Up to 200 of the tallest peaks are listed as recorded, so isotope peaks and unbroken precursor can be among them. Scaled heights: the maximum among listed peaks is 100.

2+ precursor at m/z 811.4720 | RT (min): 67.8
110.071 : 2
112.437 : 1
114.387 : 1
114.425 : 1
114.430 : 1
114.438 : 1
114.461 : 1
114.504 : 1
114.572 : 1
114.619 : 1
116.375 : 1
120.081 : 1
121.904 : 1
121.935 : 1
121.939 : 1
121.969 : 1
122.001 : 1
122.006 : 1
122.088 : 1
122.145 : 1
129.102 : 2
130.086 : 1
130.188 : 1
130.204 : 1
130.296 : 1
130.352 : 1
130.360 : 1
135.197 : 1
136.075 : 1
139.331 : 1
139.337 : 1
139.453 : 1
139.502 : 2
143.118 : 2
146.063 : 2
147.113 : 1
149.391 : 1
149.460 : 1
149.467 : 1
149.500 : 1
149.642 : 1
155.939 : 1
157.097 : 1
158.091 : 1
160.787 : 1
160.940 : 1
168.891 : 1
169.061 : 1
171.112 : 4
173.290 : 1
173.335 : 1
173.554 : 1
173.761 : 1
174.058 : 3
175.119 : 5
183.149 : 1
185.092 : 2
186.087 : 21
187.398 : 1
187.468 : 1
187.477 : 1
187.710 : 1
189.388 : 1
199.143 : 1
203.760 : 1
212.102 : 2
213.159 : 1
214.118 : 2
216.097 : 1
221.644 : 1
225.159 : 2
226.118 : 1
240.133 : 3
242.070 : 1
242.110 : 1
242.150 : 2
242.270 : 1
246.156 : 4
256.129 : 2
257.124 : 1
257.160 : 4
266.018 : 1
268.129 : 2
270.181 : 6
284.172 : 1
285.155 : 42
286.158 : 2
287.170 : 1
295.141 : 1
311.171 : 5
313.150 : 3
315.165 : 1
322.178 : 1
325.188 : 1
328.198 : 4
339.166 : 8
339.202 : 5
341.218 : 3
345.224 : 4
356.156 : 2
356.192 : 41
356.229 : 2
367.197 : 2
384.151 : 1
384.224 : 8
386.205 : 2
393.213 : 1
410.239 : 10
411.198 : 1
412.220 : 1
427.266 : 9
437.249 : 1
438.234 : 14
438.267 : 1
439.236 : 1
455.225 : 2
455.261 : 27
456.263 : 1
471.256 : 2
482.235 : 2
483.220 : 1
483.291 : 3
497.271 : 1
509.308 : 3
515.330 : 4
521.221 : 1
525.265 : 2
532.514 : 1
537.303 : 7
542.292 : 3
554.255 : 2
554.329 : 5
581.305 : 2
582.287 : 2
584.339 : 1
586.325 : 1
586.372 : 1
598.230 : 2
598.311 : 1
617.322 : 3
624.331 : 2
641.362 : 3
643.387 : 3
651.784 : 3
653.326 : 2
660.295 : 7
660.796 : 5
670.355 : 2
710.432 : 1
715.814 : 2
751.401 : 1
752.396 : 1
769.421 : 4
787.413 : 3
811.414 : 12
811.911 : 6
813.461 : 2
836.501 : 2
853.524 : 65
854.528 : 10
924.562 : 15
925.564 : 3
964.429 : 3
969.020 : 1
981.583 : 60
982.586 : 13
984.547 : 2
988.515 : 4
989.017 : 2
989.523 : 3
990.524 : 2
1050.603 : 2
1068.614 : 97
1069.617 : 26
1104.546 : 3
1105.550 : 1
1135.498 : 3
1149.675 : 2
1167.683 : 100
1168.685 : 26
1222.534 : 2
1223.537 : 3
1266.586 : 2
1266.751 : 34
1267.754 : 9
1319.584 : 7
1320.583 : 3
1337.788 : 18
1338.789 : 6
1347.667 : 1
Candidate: ANVAVVSGAPLQGLVAR (very high)
Mods: none | Elemental formula: C71H124N22O21 | Monoisotopic mass: 1620.9311 Da | Taxon: Homo sapiens | Measured neutral mass: 1620.929 Da
Explained peaks: 143.118 int VA-CO; 158.091 a2+; 169.061 b2-NH3+; 171.112 int VA; 175.119 y1+; 186.087 b2+; 199.143 int VV; 213.159 int LV; 214.118 int NV; 216.097 int SGA; 226.118 int GAP; 242.150 int LQ; 246.156 y2+; 257.160 a3+; 268.129 b3-NH3+; 270.181 int VAV; 285.155 b3+; 286.158 b3+ iso1; 313.150 int SGAP; 315.165 int VSGA; 328.198 y3-NH3+; 339.166 b4-NH3+; 339.202 int PLQ; 341.218 int GLVA; 345.224 y3+; 356.192 b4+; 384.224 int NVAV; 410.239 int APLQ; 427.266 y8++; 437.249 b5-H2O+; 438.234 b5-NH3+; 439.236 b5-NH3+ iso1; 455.261 b5+; 456.263 b5+ iso1; 509.308 int PLQGL; 515.330 y5+; 537.303 b6-NH3+; 554.329 b6+; 624.331 b7-NH3+; 641.362 b7+; 643.387 y6+; 752.396 b9-NH3+; 769.421 b9+; 836.501 y8-NH3+; 853.524 y8+; 854.528 y8+ iso1; 924.562 y9+; 925.564 y9+ iso1; 981.583 y10+; 982.586 y10+ iso1; 1050.603 y11-H2O+; 1068.614 y11+; 1069.617 y11+ iso1; 1149.675 y12-H2O+; 1167.683 y12+; 1168.685 y12+ iso1; 1266.751 y13+; 1267.754 y13+ iso1; 1337.788 y14+; 1338.789 y14+ iso1

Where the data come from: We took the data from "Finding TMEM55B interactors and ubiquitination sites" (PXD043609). Organism of origin: Homo sapiens. Experimental condition: strain: U2OS; material: cells; genotype: overexpression of TMEM55B-GFP; extract: GFP immunoprecipitation, gel bands. The proteins underwent trypsin digestion. Instrument = Orbitrap Fusion Lumos; fragmentation = HCD.